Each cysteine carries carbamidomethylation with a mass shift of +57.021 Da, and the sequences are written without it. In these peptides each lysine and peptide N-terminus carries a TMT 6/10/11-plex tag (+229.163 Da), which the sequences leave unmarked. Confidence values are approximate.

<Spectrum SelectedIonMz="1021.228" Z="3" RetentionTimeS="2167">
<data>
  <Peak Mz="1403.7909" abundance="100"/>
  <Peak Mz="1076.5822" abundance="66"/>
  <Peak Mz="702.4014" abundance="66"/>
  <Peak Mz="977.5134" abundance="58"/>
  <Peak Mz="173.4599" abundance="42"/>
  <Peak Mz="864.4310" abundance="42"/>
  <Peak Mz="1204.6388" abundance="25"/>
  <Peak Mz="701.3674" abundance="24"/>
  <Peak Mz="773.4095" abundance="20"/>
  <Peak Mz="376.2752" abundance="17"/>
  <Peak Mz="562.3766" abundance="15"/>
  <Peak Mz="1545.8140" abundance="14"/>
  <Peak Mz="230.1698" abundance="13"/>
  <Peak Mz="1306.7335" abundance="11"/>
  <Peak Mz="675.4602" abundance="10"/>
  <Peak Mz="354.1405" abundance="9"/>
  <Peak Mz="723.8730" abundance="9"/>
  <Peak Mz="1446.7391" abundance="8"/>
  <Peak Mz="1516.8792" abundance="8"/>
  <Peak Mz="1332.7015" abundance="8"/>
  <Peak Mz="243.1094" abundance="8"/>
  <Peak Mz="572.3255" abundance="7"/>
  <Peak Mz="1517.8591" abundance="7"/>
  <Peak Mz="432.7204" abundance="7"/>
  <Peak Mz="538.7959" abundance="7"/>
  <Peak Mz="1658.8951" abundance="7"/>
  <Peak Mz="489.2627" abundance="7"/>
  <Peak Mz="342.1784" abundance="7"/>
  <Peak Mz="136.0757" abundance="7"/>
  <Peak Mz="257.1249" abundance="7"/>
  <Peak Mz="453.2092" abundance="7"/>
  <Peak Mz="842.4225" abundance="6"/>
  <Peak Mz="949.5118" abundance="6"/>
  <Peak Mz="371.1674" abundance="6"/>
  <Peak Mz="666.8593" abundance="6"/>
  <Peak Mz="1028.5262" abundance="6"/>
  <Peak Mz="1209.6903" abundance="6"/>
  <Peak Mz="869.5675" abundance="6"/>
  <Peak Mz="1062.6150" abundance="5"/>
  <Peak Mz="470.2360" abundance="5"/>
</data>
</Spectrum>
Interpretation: DQVEYLVQQNVIPPFCNLLSVK
Confidence in the match: very strong
Also possible: none found
Mods: only the fixed ones | Matched intensity: 79% | Bond coverage: 16 of 21 | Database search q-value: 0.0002 | From protein: Importin subunit alpha-4 (KPNA3, O00505) | Residues: 402-423
Peak assignments:
376.2752	y1
562.3766	y3
675.4602	y4
1062.6150	y7
1209.6903	y8
1306.7335	y9
1403.7909	y10
702.4014	y10++
1516.8792	y11
572.3255	b3
701.3674	b4
864.4310	b5
977.5134	b6
1076.5822	b7
1204.6388	b8
1332.7015	b9
1446.7391	b10
1545.8140	b11
1658.8951	b12
243.1094	internal QN
257.1249	internal QQ
342.1784	internal QNV
371.1674	internal QQN
470.2360	internal VQQN
136.0757	immonium Y
230.1698	whole tag

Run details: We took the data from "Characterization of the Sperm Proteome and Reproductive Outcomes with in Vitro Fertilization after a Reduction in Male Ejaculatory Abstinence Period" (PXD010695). The material is from Homo sapiens. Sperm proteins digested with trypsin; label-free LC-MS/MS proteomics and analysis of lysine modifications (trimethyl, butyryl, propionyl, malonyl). Conditions of this sample: material: sperm from semen; clinical group: normal. The protease used was trypsin. Recorded with HCD fragmentation (instrument: Orbitrap Fusion).